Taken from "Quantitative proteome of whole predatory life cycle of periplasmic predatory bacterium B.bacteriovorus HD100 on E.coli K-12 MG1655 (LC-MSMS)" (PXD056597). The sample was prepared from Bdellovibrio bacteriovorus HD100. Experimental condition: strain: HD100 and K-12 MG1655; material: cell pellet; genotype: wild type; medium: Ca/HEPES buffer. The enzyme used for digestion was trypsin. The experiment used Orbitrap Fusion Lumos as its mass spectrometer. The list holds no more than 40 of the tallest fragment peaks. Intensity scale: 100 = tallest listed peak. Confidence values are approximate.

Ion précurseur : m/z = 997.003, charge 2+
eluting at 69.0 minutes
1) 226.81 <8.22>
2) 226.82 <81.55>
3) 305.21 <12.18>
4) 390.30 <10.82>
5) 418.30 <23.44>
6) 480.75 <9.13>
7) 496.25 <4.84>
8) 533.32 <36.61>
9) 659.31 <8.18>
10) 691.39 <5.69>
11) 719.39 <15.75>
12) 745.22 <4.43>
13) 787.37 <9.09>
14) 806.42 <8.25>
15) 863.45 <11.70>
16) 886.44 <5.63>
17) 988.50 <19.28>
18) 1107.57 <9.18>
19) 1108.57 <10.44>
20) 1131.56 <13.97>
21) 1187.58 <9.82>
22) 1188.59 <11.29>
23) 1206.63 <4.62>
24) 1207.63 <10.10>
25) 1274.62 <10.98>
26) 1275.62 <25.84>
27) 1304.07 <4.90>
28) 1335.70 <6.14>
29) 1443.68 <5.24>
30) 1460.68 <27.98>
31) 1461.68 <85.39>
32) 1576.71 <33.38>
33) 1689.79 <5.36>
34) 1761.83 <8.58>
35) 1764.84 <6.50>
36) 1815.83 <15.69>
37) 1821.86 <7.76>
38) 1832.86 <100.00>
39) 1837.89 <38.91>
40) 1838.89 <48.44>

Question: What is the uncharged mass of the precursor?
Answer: 1991.991 Da, i.e. (m/z − 1.00728) × 2.

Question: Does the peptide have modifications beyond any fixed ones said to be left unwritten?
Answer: Yes, list a TMTpro tag on the N-terminus.

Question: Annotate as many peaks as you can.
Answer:
- 496.25: y4
- 659.31: y5 +Y
- 787.37: y6 +Q
- 886.44: y7 +V
- 1187.58: y10 +GPF
- 1274.62: y11 +S
- 1460.68: y13 +GE
- 418.30: b1 +[TMTpro]-L
- 533.32: b2 +D
- 719.39: b4 +GE
- 806.42: b5 +S
- 863.45: b6 +G
- 1107.57: b8 +PF
- 1206.63: b9 +V
- 390.30: a1
- 691.39: a4
- 988.50: p-NH3 2+
- 305.21: whole tag
- 1108.57: b8 M+1
- 1188.59: y10 M+1

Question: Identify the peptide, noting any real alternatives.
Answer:
1) [TMTpro]-LDGESGPFVQYSYAR - very high, 99%

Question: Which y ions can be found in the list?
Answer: y4, y5, y6, y7, y10, y11 and y13.

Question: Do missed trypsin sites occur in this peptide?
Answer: None present.

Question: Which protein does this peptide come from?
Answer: Arginine--tRNA ligase (argS, Q6MLI2), residues 456 to 470.

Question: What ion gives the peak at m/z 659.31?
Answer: At m/z 659.31: y5, corresponding to the last 5 residues (YSYAR), charge 1+.